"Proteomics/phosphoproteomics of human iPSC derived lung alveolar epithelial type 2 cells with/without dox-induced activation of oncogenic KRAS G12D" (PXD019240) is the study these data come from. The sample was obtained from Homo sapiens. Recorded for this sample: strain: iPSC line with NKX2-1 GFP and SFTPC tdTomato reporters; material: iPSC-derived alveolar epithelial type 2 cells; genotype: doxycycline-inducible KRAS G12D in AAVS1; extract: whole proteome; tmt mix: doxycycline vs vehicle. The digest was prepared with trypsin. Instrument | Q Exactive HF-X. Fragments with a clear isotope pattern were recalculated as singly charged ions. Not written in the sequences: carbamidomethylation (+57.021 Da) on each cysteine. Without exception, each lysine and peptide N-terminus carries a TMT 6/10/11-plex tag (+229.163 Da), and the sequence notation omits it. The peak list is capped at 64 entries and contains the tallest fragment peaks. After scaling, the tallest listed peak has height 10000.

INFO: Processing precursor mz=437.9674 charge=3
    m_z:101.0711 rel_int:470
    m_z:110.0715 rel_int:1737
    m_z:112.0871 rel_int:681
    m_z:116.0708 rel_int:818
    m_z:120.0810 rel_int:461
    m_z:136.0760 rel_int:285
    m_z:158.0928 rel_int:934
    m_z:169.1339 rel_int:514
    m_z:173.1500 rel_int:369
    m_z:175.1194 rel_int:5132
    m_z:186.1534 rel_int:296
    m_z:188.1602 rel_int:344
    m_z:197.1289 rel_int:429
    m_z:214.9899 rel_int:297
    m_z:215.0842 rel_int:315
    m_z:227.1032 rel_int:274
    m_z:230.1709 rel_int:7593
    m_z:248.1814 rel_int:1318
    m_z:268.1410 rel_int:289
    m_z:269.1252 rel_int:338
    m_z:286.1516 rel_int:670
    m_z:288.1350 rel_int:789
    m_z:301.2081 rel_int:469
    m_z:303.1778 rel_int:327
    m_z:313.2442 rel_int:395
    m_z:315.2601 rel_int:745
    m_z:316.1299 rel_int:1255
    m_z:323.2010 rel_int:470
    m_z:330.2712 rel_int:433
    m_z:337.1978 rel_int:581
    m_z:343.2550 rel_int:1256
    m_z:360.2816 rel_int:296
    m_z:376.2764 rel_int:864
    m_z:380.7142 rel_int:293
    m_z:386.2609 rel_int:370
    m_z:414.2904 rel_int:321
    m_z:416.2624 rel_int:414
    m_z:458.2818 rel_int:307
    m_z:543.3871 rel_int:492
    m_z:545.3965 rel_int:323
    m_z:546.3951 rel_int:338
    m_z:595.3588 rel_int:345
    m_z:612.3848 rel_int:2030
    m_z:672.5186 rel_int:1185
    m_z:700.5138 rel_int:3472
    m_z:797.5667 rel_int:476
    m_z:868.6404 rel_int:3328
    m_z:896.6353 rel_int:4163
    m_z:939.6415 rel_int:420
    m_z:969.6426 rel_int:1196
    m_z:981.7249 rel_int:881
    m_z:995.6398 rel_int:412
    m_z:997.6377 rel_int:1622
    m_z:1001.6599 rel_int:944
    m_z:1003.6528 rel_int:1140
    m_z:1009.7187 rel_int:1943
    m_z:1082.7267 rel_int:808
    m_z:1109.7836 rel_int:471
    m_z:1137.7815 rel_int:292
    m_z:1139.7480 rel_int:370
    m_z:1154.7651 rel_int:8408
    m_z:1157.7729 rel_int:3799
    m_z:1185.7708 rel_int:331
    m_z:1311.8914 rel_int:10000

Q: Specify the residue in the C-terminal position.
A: R = arginine.

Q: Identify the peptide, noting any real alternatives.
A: LKPVLQR - 99%

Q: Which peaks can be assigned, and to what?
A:
175.1194  y1
303.1778  y2
416.2624  y3
612.3848  y5
969.6426  y6
343.2550  b1
700.5138  b2
797.5667  b3
896.6353  b4
1009.7187  b5
1137.7815  b6
158.0928  y1-NH3
286.1516  y2-NH3
595.3588  y5-NH3
315.2601  a1
672.5186  a2
868.6404  a4
981.7249  a5
1109.7836  a6
1311.8914  parent
101.0711  imm. Q
112.0871  imm. R-NH3
230.1709  intact tag